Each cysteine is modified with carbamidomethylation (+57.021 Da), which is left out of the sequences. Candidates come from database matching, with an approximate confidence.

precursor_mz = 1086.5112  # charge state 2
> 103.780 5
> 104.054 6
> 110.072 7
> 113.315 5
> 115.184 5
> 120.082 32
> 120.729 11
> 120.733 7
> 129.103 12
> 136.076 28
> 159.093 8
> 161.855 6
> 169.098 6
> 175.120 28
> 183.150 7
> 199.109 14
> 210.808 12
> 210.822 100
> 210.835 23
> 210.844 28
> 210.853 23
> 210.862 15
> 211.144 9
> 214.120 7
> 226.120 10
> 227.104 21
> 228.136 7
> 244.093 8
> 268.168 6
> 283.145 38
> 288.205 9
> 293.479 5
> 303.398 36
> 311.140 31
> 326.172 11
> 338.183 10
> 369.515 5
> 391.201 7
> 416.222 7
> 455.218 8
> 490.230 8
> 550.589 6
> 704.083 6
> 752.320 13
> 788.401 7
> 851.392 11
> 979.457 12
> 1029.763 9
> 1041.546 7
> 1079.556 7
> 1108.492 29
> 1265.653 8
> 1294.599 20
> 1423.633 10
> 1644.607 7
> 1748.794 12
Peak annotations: 175.120 is y(1), 490.230 is y(4), 752.320 is y(6), 851.392 is y(7), 979.457 is y(8), 1108.492 is y(9), 1294.599 is y(11), 1423.633 is y(12), 1748.794 is y(15), 311.140 is b(2), 283.145 is a(2), 326.172 is int(PEV), 455.218 is int(PEVE), 120.082 is imm F, 136.076 is imm Y
Candidate: FYIPEVESVEQVFDEADR
Estimated probability: 0.99
Modifications: none | Chemical formula: C98H142N22O34 | Mass error: +0.9 ppm | Explained intensity: 37% | Backbone bonds with an ion: 10 of 17 | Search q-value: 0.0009 | Residues the ladder does not order: F1-Y2, P4-V6, S8-V9, F13-D14, E15-D17

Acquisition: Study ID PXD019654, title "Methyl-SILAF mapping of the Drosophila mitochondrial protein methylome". Source species: Drosophila melanogaster. The proteins had been digested by trypsin. Fragmentation | HCD.